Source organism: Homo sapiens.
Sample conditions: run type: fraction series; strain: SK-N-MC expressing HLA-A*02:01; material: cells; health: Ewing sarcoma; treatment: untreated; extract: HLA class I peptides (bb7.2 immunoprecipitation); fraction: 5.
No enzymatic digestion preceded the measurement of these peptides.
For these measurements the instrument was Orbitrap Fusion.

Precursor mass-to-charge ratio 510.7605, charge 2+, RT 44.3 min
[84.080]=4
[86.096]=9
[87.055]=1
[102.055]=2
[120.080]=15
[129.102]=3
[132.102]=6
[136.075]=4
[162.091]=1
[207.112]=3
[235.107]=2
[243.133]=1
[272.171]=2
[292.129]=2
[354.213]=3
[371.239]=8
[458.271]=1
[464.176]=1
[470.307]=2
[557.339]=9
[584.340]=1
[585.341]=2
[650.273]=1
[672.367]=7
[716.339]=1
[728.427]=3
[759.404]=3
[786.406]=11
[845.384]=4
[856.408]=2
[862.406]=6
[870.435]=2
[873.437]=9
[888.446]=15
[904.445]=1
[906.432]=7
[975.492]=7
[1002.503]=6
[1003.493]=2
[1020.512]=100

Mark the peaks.
y3 +PRV at 371.239; y4 +V at 470.307; y5 +S at 557.339; y6 +D at 672.367; y7 +N at 786.406; y8 +S at 873.437; b2 +FS at 235.107; b4 +ND at 464.176; b6 +SV at 650.273; y3-17 at 354.213; y8-17 at 856.408; a2 at 207.112; precursor at 1020.512; immonium N at 87.055; immonium F at 120.080

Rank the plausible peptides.
1. FSNDSVPRV: confident